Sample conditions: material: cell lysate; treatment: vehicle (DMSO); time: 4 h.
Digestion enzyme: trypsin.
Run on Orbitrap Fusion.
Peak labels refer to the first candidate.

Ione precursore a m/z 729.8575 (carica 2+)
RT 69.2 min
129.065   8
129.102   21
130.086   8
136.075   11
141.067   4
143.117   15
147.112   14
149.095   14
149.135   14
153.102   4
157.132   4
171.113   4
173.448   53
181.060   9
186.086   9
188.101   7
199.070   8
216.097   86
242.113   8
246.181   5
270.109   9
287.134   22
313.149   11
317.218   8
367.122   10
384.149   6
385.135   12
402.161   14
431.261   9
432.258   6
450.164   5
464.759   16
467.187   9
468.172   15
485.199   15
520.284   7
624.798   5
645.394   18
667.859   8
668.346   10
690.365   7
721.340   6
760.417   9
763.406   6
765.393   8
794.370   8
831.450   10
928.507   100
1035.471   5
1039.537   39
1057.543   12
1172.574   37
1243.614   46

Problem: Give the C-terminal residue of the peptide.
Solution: K, that is, lysine.

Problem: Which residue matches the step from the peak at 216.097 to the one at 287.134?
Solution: Peak-to-peak difference 71.037; matches alanine (A), residue mass 71.037.

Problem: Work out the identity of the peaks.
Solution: y1+ +K (147.112), y2+ +V (246.181), y3+ +A (317.218), y4+ +N (431.261), y6+ +TL (645.394), y7+ +D (760.417), y8+ +A (831.450), y9+ +P (928.507), y9++ (464.759), y10+ +T[Formyl] (1057.543), y11+ +D (1172.574), y12+ +A (1243.614), b2+ +TN (216.097), b3+ +A (287.134), b4+ +D (402.161), y1-H2O+ (129.102), y1-NH3+ (130.086), y10-H2O+ (1039.537), b2-NH3+ (199.070), b3-NH3+ (270.109), b4-H2O+ (384.149), b4-NH3+ (385.135), a2+ (188.101), prec-NH3++ (721.340), internal AV-CO (143.117), internal AV (171.113), internal NA (186.086)

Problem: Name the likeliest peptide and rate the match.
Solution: TNADT[Formyl]PADTLNAVK
Confidence: 90%

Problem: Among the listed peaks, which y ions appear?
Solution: y1, y2, y3, y4, y6, y7, y8, y9, y10, y11 and y12.

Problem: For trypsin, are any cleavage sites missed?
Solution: Zero missed sites.